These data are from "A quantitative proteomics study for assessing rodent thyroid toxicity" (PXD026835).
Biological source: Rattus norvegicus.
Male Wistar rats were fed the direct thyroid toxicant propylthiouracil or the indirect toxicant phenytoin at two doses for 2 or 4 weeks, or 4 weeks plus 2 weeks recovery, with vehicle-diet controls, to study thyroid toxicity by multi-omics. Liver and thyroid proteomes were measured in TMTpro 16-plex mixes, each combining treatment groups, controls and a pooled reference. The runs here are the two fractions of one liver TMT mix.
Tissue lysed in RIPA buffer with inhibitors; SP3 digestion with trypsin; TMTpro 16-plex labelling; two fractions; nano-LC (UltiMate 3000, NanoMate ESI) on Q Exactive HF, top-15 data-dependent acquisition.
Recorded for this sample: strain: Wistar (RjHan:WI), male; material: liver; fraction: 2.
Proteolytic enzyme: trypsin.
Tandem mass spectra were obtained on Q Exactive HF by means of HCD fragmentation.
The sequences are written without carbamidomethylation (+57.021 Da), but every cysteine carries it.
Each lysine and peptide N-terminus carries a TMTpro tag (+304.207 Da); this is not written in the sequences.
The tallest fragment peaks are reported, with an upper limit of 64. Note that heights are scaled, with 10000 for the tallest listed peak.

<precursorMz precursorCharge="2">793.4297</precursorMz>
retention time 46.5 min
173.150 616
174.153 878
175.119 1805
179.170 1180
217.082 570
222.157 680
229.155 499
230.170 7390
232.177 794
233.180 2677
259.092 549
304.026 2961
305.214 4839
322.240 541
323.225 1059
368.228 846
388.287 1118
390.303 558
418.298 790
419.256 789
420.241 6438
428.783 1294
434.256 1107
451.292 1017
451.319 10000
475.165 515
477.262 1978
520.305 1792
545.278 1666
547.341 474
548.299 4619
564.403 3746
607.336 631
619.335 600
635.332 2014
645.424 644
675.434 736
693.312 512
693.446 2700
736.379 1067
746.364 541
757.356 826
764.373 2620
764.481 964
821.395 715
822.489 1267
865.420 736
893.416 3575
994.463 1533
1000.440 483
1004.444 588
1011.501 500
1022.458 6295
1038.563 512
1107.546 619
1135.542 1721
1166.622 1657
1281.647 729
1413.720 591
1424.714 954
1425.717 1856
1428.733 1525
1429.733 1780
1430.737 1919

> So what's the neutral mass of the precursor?
M = (m/z − 1.00728) × 2 = 1584.845 Da.

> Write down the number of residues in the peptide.
A total of 9 residues.

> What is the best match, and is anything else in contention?
DGASEEEIK [0.99]

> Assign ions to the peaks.
217.082 is int. SE | 259.092 is int. EE | 305.214 is cleaved tag | 420.241 is b1 | 451.319 is y1 | 475.165 is int. SEEE | 477.262 is b2 | 520.305 is a3 | 548.299 is b3 | 564.403 is y2 | 607.336 is a4 | 635.332 is b4 | 675.434 is y3-18 | 693.446 is y3 | 736.379 is a5 | 746.364 is b5-18 | 764.373 is b5 | 822.489 is y4 | 865.420 is a6 | 893.416 is b6 | 994.463 is a7 | 1004.444 is b7-18 | 1022.458 is b7 | 1038.563 is y6 | 1107.546 is a8 | 1135.542 is b8 | 1166.622 is y8

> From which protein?
Liver carboxylesterase B-1 (Q63010), residues 481 to 489; it is shared, with other genes numbering 3.

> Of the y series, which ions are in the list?
y1, y2, y3, y4, y6 and y8.